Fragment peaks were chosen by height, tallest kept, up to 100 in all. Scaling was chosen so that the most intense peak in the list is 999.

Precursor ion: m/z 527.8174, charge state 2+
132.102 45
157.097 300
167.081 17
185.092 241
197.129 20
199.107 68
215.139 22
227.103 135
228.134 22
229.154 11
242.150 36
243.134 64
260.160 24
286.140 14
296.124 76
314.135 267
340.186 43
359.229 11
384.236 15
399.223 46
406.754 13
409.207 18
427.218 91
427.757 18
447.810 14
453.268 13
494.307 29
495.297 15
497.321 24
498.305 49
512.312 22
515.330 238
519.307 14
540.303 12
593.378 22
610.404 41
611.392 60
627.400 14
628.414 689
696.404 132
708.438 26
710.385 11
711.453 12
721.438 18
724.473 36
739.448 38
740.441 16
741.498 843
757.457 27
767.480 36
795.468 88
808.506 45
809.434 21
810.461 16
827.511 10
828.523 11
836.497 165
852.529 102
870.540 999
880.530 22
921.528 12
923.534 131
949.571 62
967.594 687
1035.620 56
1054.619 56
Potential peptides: {"SPELIRVQL": "almost certain"}
Elemental formula: C47H83N13O14
Monoisotopic mass: 1053.6182 Da
Share of listed intensity explained: 88%
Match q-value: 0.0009
Precursor neutral mass: 1053.620 Da
Residues the ladder does not order: none
Peaks accounted for:
132.102  y1
157.097  a2
167.081  b2-H2O
185.092  b2
199.107  int(PE-CO)
227.103  int(PE)
228.134  int(VQ)
242.150  y2-H2O
243.134  y2-NH3
260.160  y2
286.140  a3
296.124  b3-H2O
314.135  b3
340.186  int(PEL)
359.229  y3
384.236  int(RVQ)
399.223  a4
409.207  b4-H2O
427.218  b4
453.268  b8-H2O++
497.321  y4-H2O
498.305  y4-NH3
515.330  y4
519.307  precursor-NH3++
540.303  b5
611.392  y5-NH3
628.414  y5
696.404  b6
708.438  int(PELIRV)
724.473  y6-NH3
741.498  y6
767.480  a7
795.468  b7
852.529  y7-H2O
870.540  y7
923.534  b8
967.594  y8
1054.619  precursor

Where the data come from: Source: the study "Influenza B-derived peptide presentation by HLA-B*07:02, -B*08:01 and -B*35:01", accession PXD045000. Species: Homo sapiens. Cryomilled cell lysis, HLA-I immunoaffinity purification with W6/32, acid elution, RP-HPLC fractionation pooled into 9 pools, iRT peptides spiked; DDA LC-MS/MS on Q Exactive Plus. Sample conditions: strain: C1R.B*07:02; material: B-lymphoblastoid cells; genotype: transfected with HLA-B*07:02; treatment: uninfected; extract: HLA class I peptides immunopurified with W6/32 antibody; fraction: pool 4. No protease was added before measurement.